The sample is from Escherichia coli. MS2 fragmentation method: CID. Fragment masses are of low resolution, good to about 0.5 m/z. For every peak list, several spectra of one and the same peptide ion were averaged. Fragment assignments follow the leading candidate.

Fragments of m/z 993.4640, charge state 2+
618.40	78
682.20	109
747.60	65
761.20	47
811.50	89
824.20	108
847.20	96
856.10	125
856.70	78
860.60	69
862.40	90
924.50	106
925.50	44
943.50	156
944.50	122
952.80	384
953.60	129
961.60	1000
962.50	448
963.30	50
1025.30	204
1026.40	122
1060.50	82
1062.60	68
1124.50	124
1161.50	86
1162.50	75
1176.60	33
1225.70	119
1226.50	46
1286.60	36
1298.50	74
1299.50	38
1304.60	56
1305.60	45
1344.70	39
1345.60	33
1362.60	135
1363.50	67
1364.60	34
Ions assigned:
mz,ion
682.20,y(6)
811.50,y(7) +E
924.50,y(8) +L
1025.30,y(9) +T
1124.50,y(10) +V
1225.70,y(11) +T
1362.60,y(12) +H
856.10,y(15)++ +YGQ
761.20,b(6)
862.40,b(7) +T
961.60,b(8) +V
1062.60,b(9) +T
1304.60,b(11) +LE
1344.70,y(12)-H2O
847.20,y(15)-H2O++
943.50,b(8)-H2O
1286.60,b(11)-H2O
925.50,y(8) isotope
962.50,b(8) isotope
1026.40,y(9) isotope
1226.50,y(11) isotope
1305.60,b(11) isotope
1363.50,y(12) isotope
Best hit: FQYGQHTVTLETGM[Oxidation]MAR
Estimated confidence: toss-up
Competing matches: FQYGQHTVTLETGMM[Oxidation]AR (toss-up)
Organism: Escherichia coli